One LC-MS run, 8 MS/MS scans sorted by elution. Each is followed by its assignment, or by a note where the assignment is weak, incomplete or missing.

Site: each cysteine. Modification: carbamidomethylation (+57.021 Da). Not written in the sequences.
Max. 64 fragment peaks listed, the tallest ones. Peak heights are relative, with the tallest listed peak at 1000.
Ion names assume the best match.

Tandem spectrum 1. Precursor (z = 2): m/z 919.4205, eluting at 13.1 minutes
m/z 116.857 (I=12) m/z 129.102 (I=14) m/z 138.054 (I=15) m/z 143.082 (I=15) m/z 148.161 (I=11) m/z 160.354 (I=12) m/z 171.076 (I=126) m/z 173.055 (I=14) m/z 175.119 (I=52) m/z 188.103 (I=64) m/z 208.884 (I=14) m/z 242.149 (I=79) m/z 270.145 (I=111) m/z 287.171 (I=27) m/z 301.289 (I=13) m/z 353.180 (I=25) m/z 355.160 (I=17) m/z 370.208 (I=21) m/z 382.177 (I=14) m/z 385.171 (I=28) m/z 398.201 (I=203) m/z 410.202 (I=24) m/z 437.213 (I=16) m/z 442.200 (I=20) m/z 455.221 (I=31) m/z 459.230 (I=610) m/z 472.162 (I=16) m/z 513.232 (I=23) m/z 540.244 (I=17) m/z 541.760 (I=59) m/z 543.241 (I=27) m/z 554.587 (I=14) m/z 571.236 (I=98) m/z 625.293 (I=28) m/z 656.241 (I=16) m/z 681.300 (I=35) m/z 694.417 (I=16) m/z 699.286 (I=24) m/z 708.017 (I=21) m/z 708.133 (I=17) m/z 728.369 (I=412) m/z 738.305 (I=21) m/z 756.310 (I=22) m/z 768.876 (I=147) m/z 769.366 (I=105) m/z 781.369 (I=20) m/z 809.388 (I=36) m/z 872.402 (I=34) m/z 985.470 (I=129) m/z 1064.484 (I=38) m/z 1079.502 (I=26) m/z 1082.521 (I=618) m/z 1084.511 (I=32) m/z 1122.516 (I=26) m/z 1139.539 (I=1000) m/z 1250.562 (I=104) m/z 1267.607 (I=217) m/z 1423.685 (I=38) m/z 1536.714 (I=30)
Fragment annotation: 175.119: y1 +R, 459.230: y4 +P(ox)GN, 728.369: y7 +P(ox)GV, 985.470: y10 +P(ox)GS, 1082.521: y11 +P, 541.760: y11++, 1139.539: y12 +G, 1267.607: y13 +Q, 1423.685: y15 +GV, 1536.714: y16 +P(ox), 768.876: y16++, 173.055: b2 +DG, 472.162: b5 +EP(ox)G, 571.236: b6 +V, 699.286: b7 +Q, 756.310: b8 +G, 442.200: y4-NH3, 1122.516: y12-NH3, 1250.562: y13-NH3, 625.293: y13-H2O++, 738.305: b8-H2O, 543.241: a6, 143.082: int(P(ox)G-CO), 171.076: int(P(ox)G), 270.145: int(P(ox)GV), 355.160: int(PP(ox)GS), 398.201: int(P(ox)GVQ), 455.221: int(P(ox)GVQG)
Top hit: DGEP(ox)GVQGPP(ox)GSP(ox)GVP(ox)GNR - 0.75

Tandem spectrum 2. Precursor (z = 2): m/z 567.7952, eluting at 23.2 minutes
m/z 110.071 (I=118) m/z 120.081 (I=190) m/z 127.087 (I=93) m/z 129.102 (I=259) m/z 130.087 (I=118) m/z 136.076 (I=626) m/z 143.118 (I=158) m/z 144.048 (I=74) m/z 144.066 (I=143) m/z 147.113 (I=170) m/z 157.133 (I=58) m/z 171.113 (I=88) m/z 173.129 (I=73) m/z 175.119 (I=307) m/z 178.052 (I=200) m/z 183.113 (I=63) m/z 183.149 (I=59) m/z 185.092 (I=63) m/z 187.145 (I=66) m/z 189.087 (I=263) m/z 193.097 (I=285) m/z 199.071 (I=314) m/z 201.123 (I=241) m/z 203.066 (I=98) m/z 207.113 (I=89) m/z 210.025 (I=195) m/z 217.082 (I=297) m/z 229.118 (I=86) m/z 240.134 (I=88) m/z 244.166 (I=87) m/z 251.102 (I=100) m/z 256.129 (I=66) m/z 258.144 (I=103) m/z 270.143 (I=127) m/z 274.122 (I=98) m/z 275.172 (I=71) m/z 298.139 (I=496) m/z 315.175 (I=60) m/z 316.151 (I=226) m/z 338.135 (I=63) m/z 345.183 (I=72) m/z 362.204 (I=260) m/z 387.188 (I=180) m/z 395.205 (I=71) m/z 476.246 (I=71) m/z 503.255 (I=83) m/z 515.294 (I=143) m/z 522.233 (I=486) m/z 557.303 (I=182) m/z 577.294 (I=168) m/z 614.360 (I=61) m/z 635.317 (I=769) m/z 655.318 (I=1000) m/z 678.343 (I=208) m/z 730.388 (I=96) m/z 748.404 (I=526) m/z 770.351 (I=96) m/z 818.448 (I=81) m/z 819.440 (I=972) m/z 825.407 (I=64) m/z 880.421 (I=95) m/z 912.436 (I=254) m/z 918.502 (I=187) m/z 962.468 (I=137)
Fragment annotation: 147.113: y1 +K, 275.172: y2 +Q, 362.204: y3 +S, 522.233: y4 +C, 635.317: y5 +L, 748.404: y6 +I, 819.440: y7 +A, 918.502: y8 +V, 217.082: b2 +DT, 316.151: b3 +V, 387.188: b4 +A, 129.102: y1-H2O, 130.087: y1-NH3, 258.144: y2-NH3, 730.388: y6-H2O, 199.071: b2-H2O, 298.139: b3-H2O, 189.087: a2, 143.118: int(VA-CO), 171.113: int(VA), 173.129: int(TV-CO), 183.113: int(TV-H2O), 201.123: int(TV), 274.122: int(LC)
Top hit: DTVAILCSQK - 0.99

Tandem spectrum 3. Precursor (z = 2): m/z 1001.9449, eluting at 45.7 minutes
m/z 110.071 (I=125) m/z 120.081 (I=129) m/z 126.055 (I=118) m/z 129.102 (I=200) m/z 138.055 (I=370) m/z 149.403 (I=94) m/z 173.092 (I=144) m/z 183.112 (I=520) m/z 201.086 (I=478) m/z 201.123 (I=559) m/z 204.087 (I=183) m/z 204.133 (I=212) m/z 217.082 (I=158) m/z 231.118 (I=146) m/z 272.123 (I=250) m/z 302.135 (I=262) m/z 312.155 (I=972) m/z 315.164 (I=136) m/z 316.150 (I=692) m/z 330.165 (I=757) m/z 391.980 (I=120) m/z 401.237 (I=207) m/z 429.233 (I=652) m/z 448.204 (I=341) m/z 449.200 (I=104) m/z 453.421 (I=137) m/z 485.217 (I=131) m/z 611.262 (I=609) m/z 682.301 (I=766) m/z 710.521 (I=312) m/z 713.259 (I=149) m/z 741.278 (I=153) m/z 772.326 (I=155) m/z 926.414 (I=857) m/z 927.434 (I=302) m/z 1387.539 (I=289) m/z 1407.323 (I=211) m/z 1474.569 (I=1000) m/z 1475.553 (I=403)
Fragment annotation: 204.133: y2 +GK, 448.204: y4 +DE, 611.262: y5 +Y, 682.301: y6 +A, 926.414: y8 +PF, 1387.539: y12, 1474.569: y13 +S, 201.123: b2 +LS, 330.165: b3 +E, 429.233: b4 +V, 129.102: y1-H2O, 315.164: y3-H2O, 316.150: y3-NH3, 183.112: b2-H2O, 312.155: b3-H2O, 401.237: a4, 217.082: int(SE), 120.081: imm(F)
Top hit: LSEVVSGDCEPFAYDEGK isolated at M+1 - 0.99

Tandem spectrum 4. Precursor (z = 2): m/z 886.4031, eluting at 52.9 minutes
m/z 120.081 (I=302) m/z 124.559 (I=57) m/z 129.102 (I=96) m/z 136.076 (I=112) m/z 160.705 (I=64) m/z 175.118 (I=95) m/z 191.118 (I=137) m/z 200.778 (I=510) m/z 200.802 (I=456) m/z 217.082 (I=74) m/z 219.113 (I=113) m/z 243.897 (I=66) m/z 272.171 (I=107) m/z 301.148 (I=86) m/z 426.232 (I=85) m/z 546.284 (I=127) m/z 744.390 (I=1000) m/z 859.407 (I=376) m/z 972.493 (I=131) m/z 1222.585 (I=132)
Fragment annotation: 546.284: y5, 744.390: y7 +PT, 859.407: y8 +D, 972.493: y9 +L, 1222.585: y11 +SY, 219.113: b2 +FA, 129.102: y1-H2O, 301.148: y3-H2O, 191.118: a2, 217.082: int(TD), 426.232: int(PTNL), 120.081: imm(F), 136.076: imm(Y)
Top hit: FATDDSYLDPTNLN(deam)GK - 0.50; else FATDDSYLDPTN(deam)LNGK - 0.35

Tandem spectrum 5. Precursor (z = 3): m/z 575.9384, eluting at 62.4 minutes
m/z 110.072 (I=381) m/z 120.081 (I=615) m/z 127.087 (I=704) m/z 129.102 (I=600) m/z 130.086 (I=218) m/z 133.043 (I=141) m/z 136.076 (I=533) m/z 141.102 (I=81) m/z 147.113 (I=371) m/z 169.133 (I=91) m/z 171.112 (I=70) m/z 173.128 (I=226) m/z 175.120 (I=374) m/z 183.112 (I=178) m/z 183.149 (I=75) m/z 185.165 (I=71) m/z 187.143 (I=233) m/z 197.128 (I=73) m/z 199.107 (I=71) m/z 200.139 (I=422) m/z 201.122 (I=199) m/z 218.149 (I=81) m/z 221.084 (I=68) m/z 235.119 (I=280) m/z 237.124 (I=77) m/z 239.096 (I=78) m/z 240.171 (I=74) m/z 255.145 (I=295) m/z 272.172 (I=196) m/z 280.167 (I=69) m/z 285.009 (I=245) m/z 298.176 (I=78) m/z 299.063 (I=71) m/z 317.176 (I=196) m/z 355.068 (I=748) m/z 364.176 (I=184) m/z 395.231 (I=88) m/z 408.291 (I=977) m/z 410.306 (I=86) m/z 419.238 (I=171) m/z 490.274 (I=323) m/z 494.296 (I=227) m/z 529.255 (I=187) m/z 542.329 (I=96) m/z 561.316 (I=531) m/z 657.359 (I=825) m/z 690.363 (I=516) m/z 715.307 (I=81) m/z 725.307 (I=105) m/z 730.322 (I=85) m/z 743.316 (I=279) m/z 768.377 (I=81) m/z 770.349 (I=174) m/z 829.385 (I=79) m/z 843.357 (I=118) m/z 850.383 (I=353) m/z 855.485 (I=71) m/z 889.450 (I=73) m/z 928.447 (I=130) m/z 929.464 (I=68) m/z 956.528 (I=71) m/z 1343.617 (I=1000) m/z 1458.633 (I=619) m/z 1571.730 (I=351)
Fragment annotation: 175.120: y1 +R, 272.172: y2 +P, 419.238: y3 +F, 490.274: y4 +A, 561.316: y5 +A, 690.363: y6 +E, 850.383: y7 +C, 235.119: b2 +HP, 255.145: y2-NH3, 364.176: b3-H2O, 743.316: b6-H2O, 110.072: imm(H), 120.081: imm(F), 133.043: imm(C(cam)), 136.076: imm(Y)
Top hit: HPFDYTLCEAAFPR isolated at M+2 - 0.99

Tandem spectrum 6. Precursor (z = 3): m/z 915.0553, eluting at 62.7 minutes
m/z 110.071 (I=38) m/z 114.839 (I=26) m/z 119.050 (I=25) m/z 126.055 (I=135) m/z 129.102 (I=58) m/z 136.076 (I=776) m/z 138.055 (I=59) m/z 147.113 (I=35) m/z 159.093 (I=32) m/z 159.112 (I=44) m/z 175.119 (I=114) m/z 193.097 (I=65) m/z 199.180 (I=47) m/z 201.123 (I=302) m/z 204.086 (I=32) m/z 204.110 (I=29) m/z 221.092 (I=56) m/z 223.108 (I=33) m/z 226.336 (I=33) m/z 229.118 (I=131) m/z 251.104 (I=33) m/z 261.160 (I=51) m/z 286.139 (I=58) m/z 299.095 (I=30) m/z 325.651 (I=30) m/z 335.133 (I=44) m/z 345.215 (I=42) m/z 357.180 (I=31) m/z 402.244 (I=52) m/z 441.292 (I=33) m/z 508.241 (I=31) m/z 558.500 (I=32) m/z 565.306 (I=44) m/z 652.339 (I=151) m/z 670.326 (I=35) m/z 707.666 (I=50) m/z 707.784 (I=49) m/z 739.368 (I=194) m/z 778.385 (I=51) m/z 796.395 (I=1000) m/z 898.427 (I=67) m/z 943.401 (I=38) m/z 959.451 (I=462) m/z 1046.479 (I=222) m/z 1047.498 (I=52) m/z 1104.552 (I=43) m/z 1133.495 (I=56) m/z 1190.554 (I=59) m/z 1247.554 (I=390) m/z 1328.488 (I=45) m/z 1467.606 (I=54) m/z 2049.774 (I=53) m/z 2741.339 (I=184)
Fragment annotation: 175.119: y1 +R, 402.244: y3 +NL, 565.306: y4 +Y, 652.339: y5 +S, 739.368: y6 +S, 796.395: y7 +G, 959.451: y8 +Y, 1046.479: y9 +S, 1190.554: y11 +GS, 1247.554: y12 +G, 229.118: b2 +DI, 286.139: b3 +G, 778.385: y7-H2O, 943.401: y18-NH3++, 201.123: a2, 193.097: int(GY-CO), 221.092: int(GY), 335.133: int(GYN), 136.076: imm(Y)
Top hit: DIGYN(deam)GYGTGYNGYGGSSYGSSYNLR - 0.45; else DIGYNGYGTGYN(deam)GYGGSSYGSSYNLR - 0.45

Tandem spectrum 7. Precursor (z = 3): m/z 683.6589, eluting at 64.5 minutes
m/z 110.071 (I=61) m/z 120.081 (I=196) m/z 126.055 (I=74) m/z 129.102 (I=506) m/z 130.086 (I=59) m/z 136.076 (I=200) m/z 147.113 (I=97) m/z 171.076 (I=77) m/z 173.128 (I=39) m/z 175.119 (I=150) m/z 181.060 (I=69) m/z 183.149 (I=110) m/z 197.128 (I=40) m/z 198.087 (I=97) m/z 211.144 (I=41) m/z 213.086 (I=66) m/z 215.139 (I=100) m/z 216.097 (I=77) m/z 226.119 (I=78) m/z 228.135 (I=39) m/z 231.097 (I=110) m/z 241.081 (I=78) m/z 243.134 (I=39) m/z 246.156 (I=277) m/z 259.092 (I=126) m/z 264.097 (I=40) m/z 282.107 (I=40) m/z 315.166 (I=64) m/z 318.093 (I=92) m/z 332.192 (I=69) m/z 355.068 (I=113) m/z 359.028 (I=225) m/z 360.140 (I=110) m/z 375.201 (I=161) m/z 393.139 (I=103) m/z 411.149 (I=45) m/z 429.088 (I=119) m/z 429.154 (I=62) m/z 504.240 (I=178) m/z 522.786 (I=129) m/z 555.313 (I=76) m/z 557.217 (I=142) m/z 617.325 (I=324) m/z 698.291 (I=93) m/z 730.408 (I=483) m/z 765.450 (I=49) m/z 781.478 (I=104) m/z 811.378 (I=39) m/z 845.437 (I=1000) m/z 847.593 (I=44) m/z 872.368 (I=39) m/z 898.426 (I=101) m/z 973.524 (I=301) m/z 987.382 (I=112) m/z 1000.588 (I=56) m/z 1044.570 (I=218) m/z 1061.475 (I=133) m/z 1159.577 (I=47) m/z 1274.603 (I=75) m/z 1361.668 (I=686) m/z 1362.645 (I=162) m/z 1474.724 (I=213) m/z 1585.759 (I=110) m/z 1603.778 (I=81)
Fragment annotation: 175.119: y1 +R, 246.156: y2 +A, 375.201: y3 +E, 504.240: y4 +E, 617.325: y5 +L, 730.408: y6 +L, 845.437: y7 +D, 973.524: y8 +K, 1044.570: y9 +A, 522.786: y9++, 1159.577: y10 +D, 1274.603: y11 +D, 1361.668: y12 +S, 1474.724: y13 +I, 1603.778: y14 +E, 216.097: b2 +QS, 1585.759: y14-H2O, 198.087: b2-H2O, 429.154: b4-NH3, 557.217: b5-H2O, 872.368: b8-H2O, 987.382: b9-H2O, 213.086: int(TE-H2O), 215.139: int(EI-CO), 231.097: int(TE), 241.081: int(EE-H2O), 243.134: int(EI), 259.092: int(EE), 315.166: int(DAK), 318.093: int(SDD), 360.140: int(TEE)
Top hit: QSTEEISDDAKDLLEEAR - 0.75

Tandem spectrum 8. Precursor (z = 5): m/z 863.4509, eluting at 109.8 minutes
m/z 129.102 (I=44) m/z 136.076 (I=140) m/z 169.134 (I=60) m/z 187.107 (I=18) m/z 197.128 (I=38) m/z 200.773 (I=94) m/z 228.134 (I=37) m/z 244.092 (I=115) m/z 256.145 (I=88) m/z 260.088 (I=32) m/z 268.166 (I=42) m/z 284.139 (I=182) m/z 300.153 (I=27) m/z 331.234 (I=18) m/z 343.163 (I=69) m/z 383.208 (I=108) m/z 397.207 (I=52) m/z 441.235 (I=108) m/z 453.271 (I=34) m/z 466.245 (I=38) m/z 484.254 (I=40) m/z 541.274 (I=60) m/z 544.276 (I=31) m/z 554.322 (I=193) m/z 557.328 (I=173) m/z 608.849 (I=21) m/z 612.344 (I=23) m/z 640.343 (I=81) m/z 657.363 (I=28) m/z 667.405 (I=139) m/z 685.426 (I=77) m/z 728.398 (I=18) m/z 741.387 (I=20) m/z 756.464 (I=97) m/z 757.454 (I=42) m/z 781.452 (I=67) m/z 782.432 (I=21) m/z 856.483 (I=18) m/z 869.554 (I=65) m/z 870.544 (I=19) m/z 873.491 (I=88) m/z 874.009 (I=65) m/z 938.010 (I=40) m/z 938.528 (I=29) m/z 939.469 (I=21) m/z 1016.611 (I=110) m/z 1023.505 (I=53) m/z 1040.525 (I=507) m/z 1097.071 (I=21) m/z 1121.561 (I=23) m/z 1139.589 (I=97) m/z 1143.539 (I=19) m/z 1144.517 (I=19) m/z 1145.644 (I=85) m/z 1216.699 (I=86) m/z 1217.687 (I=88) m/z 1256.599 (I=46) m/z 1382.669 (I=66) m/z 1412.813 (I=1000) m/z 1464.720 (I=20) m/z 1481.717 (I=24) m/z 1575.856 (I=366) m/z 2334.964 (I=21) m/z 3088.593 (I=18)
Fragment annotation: 331.234: y3 +ALK, 557.328: y5 +PE, 685.426: y6 +K, 756.464: y7 +A, 869.554: y8 +I, 1016.611: y9 +F, 1145.644: y10 +E, 1216.699: y11 +A, 608.849: y11++, 1412.813: y13 +PV, 1575.856: y14 +Y, 873.491: y16++ +GL, 938.010: y17++ +E, 441.235: b4, 554.322: b5 +I, 667.405: b6 +I, 781.452: b7 +N, 1040.525: b10 +SGD, 1139.589: b11 +V, 1382.669: b13 +QD, 129.102: y1-H2O, 1023.505: b10-NH3, 1464.720: b14-NH3, 169.134: int(VP-CO), 197.128: int(VP), 228.134: int(IN), 244.092: int(QD), 256.145: int(PW-CO), 260.088: int(SGD), 268.166: int(PVA), 284.139: int(PW), 300.153: int(EGL), 343.163: int(DVQ), 383.208: int(VPW), 397.207: int(PVAE), 453.271: int(PIEI), 484.254: int(PWVT), 541.274: int(PWVTG), 544.276: int(PVAEF), 640.343: int(PWVTGV), 657.363: int(PVAEFI), 136.076: imm(Y)
Top hit: TPIEIINSGDVQDVPWVTGVTSEEGLYPVAEFIAKPEALK isolated at M+1 - 0.90

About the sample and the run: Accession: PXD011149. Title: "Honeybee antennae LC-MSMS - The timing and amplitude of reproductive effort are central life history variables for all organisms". Organism(s): Apis mellifera. The protease used was trypsin. MS used: Q Exactive.